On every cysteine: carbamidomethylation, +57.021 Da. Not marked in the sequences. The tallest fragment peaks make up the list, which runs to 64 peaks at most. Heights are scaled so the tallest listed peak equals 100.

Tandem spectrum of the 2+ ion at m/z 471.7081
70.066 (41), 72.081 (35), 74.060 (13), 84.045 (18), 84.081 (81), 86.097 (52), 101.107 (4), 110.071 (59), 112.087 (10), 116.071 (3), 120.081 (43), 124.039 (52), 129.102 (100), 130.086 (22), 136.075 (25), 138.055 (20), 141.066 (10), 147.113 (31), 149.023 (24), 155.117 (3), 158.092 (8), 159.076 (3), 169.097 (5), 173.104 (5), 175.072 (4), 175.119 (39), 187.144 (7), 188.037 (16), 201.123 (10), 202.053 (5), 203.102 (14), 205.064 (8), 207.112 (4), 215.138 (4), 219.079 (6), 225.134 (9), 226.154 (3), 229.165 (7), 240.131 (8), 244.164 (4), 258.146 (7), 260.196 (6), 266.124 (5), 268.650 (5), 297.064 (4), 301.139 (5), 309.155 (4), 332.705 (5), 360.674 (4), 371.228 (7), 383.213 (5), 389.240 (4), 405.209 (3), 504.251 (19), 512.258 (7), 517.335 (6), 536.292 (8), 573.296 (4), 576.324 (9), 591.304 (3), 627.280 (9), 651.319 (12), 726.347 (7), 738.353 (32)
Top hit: GM[Oxidation]SFSNQR [near certain]
Molecular formula: C37H59N13O14S
Theoretical neutral mass: 941.4025 Da
Bonds covered: 4 of 7
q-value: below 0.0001
Taxon: Schistosoma mansoni
Stretches of unproven order: G1-M2, S5-Q7
Marked peaks: 84.045 = immonium Q-NH3 | 112.087 = immonium R-NH3 | 120.081 = immonium F | 141.066 = b2-CH4SO | 158.092 = y1-NH3 | 175.119 = y1 | 205.064 = b2 | 360.674 = y6-H2O^2+ | 504.251 = y4 | 651.319 = y5 | 738.353 = y6

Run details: The biological material was derived from Schistosoma mansoni. Sample details: material: male posterior third (back end); time: adult, 45 days after mouse infection; sex: male. The digestion used trypsin.